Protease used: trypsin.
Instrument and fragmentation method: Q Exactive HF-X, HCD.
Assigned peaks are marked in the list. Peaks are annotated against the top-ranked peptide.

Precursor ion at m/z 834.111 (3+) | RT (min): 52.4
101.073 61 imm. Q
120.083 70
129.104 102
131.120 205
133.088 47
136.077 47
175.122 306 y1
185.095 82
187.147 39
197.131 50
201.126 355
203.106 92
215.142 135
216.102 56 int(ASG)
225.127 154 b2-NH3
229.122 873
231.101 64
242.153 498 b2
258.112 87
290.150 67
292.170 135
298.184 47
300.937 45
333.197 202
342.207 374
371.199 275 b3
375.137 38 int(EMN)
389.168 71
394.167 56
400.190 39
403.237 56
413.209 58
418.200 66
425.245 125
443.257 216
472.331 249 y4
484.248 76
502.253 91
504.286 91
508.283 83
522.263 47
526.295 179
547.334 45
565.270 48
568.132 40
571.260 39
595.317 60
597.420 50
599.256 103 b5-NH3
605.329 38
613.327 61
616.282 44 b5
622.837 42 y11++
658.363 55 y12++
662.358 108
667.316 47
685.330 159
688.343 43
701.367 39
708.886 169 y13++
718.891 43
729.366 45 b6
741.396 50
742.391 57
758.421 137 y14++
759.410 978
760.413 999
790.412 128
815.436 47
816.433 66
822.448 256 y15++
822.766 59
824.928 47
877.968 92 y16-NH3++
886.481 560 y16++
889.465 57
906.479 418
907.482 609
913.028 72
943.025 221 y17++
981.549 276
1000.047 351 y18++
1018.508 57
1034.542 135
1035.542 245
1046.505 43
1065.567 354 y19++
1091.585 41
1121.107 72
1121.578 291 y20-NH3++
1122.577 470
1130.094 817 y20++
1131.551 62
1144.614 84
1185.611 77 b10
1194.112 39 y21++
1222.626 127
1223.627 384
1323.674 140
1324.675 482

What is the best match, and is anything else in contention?
IQEMNIQQVTASGERVEDIAIR - confident
Further peaks fit a co-eluting peptide: DLITTSQFPGTTLDR, charge 2, m/z 832.94; its peaks: b2 229.12, y2 290.15, b3 342.21, y3 403.24, b4 443.26, y4 504.29, y6 662.36, y7 759.41, y8 906.48, y9 1034.54, y11 1222.63, y12 1323.67